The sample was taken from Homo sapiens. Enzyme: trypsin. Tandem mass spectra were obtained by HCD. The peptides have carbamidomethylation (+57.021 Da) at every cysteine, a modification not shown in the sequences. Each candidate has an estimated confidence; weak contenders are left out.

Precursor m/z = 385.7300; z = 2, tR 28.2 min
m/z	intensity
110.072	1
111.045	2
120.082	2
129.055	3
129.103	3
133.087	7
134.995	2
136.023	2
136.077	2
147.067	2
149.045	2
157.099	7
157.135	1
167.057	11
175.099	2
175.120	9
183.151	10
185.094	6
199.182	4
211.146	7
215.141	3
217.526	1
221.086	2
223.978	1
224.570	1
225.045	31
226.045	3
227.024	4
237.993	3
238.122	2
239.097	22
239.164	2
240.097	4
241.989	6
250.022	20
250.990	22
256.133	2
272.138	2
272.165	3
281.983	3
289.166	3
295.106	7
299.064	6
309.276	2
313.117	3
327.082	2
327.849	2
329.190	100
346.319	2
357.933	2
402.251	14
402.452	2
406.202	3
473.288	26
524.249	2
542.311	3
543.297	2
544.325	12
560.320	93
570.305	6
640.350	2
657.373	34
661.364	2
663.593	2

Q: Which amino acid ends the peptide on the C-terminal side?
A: R = arginine.

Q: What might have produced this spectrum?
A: LPSALNR (0.90)

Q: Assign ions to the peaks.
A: PS-CO internal = 157.099, y1 = 175.120, a2 = 183.151, PS internal = 185.094, b2 = 211.146, PSA-H2O internal = 238.122, PSA internal = 256.133, y2-NH3 = 272.138, SAL internal = 272.165, y2 = 289.166, y6++ = 329.190, y3 = 402.251, y4 = 473.288, y5-H2O = 542.311, y5-NH3 = 543.297, y5 = 560.320, y6-NH3 = 640.350, y6 = 657.373